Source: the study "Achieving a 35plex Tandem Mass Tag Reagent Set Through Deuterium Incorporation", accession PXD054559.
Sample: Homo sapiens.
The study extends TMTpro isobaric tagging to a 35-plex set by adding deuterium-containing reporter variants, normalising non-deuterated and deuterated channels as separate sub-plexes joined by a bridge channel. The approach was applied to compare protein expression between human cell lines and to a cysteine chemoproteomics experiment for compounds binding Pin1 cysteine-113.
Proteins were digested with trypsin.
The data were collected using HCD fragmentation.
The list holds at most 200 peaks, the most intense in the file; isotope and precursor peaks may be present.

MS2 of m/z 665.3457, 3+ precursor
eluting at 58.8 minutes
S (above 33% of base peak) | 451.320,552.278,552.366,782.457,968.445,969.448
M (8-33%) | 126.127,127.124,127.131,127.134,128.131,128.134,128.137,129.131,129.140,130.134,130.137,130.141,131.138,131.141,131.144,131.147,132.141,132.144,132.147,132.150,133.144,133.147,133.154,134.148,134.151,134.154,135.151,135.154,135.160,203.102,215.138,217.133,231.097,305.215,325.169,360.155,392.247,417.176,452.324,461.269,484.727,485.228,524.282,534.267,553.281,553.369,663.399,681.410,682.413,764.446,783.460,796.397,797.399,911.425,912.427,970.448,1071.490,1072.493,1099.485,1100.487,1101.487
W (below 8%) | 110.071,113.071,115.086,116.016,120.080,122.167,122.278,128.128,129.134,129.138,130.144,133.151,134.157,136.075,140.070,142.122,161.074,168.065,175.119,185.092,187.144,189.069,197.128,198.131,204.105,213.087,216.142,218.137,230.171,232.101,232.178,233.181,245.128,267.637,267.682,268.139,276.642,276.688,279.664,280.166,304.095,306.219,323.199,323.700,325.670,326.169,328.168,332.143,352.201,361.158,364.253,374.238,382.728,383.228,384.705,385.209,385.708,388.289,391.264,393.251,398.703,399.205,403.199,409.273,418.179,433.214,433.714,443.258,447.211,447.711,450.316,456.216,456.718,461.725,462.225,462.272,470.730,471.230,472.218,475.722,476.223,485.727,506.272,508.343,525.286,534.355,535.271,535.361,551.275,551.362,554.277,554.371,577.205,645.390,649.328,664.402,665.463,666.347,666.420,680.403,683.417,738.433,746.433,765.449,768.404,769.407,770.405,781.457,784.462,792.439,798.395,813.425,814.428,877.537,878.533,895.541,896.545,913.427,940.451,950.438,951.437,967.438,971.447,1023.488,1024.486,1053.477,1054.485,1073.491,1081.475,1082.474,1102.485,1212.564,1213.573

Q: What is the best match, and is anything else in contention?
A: {"(tmtpro)-SC(cam)PFDGMITETK(tmtpro)": "99%"}

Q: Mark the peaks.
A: 552.278 b(2)+, 968.445 b(6)+, 552.366 y(2)+, 969.448 b(6)+ iso1, 782.457 y(4)+, 451.320 y(1)+, 1100.487 b(7)+ iso1, 553.281 b(2)+ iso1, 783.460 y(4)+ iso1, 681.410 y(3)+, 129.140 reporter, 1099.485 b(7)+, 134.151 reporter, 133.144 reporter, 132.144 reporter, 553.369 y(2)+ iso1, 911.425 b(5)+, 128.134 reporter, 133.154 reporter, 132.141 reporter, 360.155 int. PFD, 912.427 b(5)+ iso1, 132.147 reporter, 133.147 reporter, 217.133 int. PF-CO, 970.448 b(6)+ iso2, 135.160 reporter, 134.148 reporter, 131.141 reporter, 128.131 reporter, 131.138 reporter, 392.247 b(1)+, 132.150 reporter, 1072.493 a(7)+ iso1, 130.134 reporter, 127.134 reporter, 682.413 y(3)+ iso1, 131.144 reporter, 127.124 reporter, 796.397 b(4)+, 130.137 reporter, 203.102 int. TE-CO, 1101.487 b(7)+ iso2, 126.127 reporter, 417.176 int. PFDG, 129.131 reporter, 452.324 y(1)+ iso1, 134.154 reporter, 534.267 b(2)-H2O+, 1071.490 a(7)+, 231.097 int. TE, 128.137 reporter, 524.282 a(2)+, 127.131 reporter, 135.154 reporter, 135.151 reporter, 305.215 cleaved tag, 663.399 y(3)-H2O+, 130.141 reporter, 797.399 b(4)+ iso1, 764.446 y(4)-H2O+, 131.147 reporter, 215.138 int. IT, 895.541 y(5)+, 128.128 reporter, 130.144 reporter, 134.157 reporter, 129.134 reporter, 133.151 reporter, 768.404 a(4)+, 129.138 reporter, 361.158 int. PFD iso1, 197.128 int. IT-H2O, 896.545 y(5)+ iso1, 913.427 b(5)+ iso2, 784.462 y(4)+ iso2, 765.449 y(4)-H2O+ iso1, 213.087 int. TE-H2O, 1073.491 a(7)+ iso2, 187.144 int. IT-CO, 769.407 a(4)+ iso1, 418.179 int. PFDG iso1, 534.355 y(2)-H2O+, 664.402 y(3)-H2O+ iso1, 382.728 y(4)-H2O++, 218.137 int. PF-CO iso1, 245.128 int. PF, 525.286 a(2)+ iso1, 535.271 b(2)-H2O+ iso1, 554.371 y(2)+ iso2, 393.251 b(1)+ iso1, 120.080 Imm-F, 161.074 int. GM-CO, 1082.474 b(7)-H2O+ iso1, 1081.475 b(7)-H2O+, 304.095 int. DGM, 189.069 int. GM, 683.417 y(3)+ iso2, 971.447 b(6)+ iso3, 877.537 y(5)-H2O+, 332.143 int. TET, 649.328 b(3)+, 204.105 int. TE-CO iso1, 383.228 y(4)-H2O++ iso1, 306.219 cleaved tag iso1, 232.101 int. TE iso1, 535.361 y(2)-H2O+ iso1, 403.199 int. GMIT, 276.688 y(2)++, 364.253 a(1)+, 1212.564 b(8)+, 770.405 a(4)+ iso2, 216.142 int. IT iso1, 950.438 b(6)-H2O+, 1102.485 b(7)+ iso3, 940.451 a(6)+, 267.682 y(2)-H2O++, 951.437 b(6)-H2O+ iso1, 198.131 int. IT-H2O iso1

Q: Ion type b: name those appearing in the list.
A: b1, b2, b3, b4, b5, b6, b7 and b8.

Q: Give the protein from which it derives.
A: T-complex protein 1 subunit theta (CCT8, P50990), residues 243 to 254.

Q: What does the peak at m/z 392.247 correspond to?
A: At m/z 392.247: b(1)+, corresponding to the first residue (S), charge 1+.